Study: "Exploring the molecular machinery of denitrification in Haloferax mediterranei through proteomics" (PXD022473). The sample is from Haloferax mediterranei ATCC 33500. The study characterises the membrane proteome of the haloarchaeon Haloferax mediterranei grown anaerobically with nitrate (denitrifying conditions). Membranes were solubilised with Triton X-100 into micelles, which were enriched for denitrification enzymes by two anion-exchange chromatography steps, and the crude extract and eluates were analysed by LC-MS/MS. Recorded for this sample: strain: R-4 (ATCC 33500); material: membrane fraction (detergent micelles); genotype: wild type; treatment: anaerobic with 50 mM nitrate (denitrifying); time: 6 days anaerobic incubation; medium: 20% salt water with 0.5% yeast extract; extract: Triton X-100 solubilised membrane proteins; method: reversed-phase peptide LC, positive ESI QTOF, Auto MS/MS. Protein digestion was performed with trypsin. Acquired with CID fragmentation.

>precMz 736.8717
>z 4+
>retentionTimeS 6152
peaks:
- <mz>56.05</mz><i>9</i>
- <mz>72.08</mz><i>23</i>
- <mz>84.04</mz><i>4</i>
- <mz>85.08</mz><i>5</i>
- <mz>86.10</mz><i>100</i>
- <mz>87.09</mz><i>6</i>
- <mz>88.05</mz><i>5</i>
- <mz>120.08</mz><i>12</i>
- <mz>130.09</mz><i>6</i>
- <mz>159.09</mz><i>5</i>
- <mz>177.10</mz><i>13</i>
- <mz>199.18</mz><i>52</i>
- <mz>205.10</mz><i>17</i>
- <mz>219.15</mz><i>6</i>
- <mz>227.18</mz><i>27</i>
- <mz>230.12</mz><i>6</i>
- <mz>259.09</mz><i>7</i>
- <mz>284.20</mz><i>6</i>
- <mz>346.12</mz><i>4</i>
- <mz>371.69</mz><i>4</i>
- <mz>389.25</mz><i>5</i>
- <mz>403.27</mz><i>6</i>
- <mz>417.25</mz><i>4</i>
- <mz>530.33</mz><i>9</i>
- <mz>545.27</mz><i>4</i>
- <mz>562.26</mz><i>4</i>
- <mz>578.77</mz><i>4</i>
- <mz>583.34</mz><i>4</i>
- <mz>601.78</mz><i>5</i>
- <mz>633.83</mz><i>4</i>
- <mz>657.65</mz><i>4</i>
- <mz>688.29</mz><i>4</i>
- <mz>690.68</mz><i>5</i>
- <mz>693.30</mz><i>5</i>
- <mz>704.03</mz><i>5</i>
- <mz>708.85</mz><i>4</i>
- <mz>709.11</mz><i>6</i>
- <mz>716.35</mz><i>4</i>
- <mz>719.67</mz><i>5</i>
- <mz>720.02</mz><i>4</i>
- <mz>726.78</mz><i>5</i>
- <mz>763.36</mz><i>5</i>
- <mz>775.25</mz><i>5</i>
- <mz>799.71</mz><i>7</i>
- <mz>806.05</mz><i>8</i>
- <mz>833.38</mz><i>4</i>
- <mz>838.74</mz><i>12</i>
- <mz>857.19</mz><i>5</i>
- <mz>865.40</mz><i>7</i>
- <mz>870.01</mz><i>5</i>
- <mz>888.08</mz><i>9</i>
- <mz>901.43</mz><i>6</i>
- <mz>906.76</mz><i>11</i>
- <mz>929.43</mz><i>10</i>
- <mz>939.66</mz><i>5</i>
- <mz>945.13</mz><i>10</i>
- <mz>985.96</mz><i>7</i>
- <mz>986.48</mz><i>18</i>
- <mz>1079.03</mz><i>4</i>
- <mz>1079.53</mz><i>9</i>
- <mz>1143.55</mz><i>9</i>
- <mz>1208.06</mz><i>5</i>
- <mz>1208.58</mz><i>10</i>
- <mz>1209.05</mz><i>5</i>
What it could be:
  ILGFVEESVIESDRVDDETLDHWLK | 0.90
Formula: C131H202N32O45 | Explained intensity: 63% | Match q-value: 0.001 | Taxon: Haloferax mediterranei | Precursor neutral mass: 2943.458 Da | Order not shown by the fragments: E11-D21, H22-K25
Marked peaks: 72.08 = V immonium, 84.04 = E-18 immonium, 86.10 = L/I immonium, 120.08 = F immonium, 130.09 = y1-17, 159.09 = W immonium, 177.10 = int GF-28, 199.18 = a2, 205.10 = int GF, 227.18 = b2, 284.20 = b3, 417.25 = int LGFV, 530.33 = b5, 583.34 = y4, 657.65 = y16(3+), 690.68 = y17(3+), 719.67 = y18(3+), 838.74 = y21(3+), 906.76 = y23(3+), 929.43 = y15(2+), 985.96 = y16(2+), 1079.03 = y18(2+), 1079.53 = y18(2+) iso1, 1143.55 = y19(2+), 1208.06 = y20(2+), 1208.58 = y20(2+) iso1